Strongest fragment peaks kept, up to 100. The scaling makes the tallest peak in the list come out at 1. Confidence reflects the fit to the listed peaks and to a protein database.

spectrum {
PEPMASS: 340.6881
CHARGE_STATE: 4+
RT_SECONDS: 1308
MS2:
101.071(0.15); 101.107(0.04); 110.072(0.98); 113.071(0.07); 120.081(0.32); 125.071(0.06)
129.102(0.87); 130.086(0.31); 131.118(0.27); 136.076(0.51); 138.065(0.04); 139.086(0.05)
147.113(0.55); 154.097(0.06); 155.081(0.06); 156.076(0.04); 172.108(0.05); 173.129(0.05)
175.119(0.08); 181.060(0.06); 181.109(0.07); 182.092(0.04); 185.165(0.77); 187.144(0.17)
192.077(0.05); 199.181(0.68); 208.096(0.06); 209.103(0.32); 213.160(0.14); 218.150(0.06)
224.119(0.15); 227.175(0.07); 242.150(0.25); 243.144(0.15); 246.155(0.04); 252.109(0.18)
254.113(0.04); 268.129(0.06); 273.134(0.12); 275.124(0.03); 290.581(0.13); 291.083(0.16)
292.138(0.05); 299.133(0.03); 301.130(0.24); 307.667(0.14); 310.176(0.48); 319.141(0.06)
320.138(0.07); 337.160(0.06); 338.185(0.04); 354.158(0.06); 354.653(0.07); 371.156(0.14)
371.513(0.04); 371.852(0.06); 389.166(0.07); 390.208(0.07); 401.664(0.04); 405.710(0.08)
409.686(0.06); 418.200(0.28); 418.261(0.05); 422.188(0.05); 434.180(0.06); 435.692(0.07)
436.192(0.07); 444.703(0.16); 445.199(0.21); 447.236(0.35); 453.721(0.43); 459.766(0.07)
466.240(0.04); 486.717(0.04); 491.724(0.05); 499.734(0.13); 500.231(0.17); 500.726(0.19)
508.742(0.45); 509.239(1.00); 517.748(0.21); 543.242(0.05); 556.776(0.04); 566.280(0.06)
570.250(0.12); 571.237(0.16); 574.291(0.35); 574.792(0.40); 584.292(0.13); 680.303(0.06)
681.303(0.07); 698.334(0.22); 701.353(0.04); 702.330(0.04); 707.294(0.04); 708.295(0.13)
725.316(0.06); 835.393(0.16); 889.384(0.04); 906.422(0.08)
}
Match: VLLQAHNHHYK
Probability: 99%
Competing matches: none in contention
Modifications: none; Precursor error: +1.9 ppm; Cleavages seen: 9 of 10; From protein: Solute carrier family 25 member 16 (SLC25A16, P16260); Residues: 62-72; Organism: Homo sapiens
Matched peaks: 101.07 is imm(Q) | 101.11 is imm(K) | 110.07 is imm(H) | 129.10 is y(1)-18 | 130.09 is y(1)-17 | 136.08 is imm(Y) | 147.11 is y(1) | 181.11 is internal-AH-28 | 185.17 is a(2) | 199.18 is internal-LL-28 | 209.10 is internal-AH | 213.16 is b(2) | 224.12 is y(3)^2 | 227.18 is internal-LL | 242.15 is internal-LQ | 252.11 is internal-HN | 273.13 is internal-HY-28 | 275.12 is internal-HH | 301.13 is internal-HY | 310.18 is y(2) | 337.16 is internal-QAH | 389.17 is internal-HNH | 409.69 is y(6)-17^2 | 418.20 is y(6)^2 | 447.24 is y(3) | 453.72 is y(7)^2 | 509.24 is y(8)-17^2 | 517.75 is y(8)^2 | 566.28 is y(4)-18 | 574.29 is y(9)^2 | 574.79 is y(9)^2+i | 584.29 is y(4) | 681.30 is y(5)-17 | 698.33 is y(5) | 835.39 is y(6) | 906.42 is y(7)

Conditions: Species of origin: Homo sapiens. Conditions of this sample: method: Q Exactive, LC-MS/MS. Proteins were cut into peptides with trypsin. Peptide fragmentation: HCD.